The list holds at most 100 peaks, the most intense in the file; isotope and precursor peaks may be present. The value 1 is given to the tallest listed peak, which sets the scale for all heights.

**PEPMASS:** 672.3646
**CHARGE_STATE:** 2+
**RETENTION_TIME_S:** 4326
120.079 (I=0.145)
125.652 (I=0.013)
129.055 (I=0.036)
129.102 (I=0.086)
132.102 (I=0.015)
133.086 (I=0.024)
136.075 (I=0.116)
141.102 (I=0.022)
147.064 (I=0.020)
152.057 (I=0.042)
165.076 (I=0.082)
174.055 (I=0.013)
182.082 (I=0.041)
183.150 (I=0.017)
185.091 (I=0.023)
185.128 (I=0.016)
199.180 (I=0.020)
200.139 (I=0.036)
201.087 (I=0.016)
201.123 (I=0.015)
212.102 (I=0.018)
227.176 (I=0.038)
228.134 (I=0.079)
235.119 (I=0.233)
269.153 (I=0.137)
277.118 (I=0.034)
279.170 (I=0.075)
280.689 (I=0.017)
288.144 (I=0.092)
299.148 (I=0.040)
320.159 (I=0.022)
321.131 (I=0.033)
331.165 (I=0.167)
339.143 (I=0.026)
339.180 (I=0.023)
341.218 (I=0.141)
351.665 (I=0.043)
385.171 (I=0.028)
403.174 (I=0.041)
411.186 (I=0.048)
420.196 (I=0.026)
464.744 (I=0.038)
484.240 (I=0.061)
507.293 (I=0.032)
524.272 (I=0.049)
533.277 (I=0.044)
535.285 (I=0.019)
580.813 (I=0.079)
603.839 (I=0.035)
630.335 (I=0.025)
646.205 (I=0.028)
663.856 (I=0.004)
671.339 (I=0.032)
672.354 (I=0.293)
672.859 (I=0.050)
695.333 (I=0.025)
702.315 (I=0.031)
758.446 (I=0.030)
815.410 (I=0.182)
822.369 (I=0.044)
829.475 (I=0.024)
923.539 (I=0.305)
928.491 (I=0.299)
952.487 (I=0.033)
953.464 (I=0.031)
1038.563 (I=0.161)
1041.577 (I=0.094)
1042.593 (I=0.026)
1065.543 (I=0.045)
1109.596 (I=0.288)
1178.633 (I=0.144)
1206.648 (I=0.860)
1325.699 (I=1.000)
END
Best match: HPADFRDIILF, very high, 99%
Formula: C64H94N16O16
Error: +8.4 ppm
Explained intensity: 48%
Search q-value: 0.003
Source protein: Intermembrane lipid transfer protein VPS13C (VPS13C, Q709C8)
Protein's organism: Homo sapiens
Observed mass: 1342.715 Da
Residues whose order the peaks leave open: F5-D7
Peaks accounted for: 279.17 -> y2 +LF, 923.54 -> y7, 1038.56 -> y8 +D, 1109.60 -> y9 +A, 1206.65 -> y10 +P, 603.84 -> y10++, 235.12 -> b2 +HP, 420.20 -> b7++, 1065.54 -> b9 +II, 533.28 -> b9++, 1178.63 -> b10 +L, 758.45 -> y6-H2O, 288.14 -> b3-H2O, 403.17 -> b4-H2O, 411.19 -> b7-H2O++, 524.27 -> b9-H2O++, 580.81 -> b10-H2O++, 663.86 -> prec-NH3++, 672.35 -> prec++, 199.18 -> int II-CO, 227.18 -> int II, 702.32 -> int PADFRD, 120.08 -> imm. F, 672.86 -> prec++ M+1

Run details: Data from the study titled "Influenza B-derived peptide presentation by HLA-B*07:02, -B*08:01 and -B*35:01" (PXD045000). The sample is from Homo sapiens. Conditions of this sample: strain: C1R.B*35:01; material: B-lymphoblastoid cells; genotype: transfected with HLA-B*35:01; treatment: uninfected; extract: HLA class I peptides immunopurified with W6/32 antibody; fraction: pool 2. Note that the peptides were measured with no protease digestion. Mass spectrometer: Q Exactive.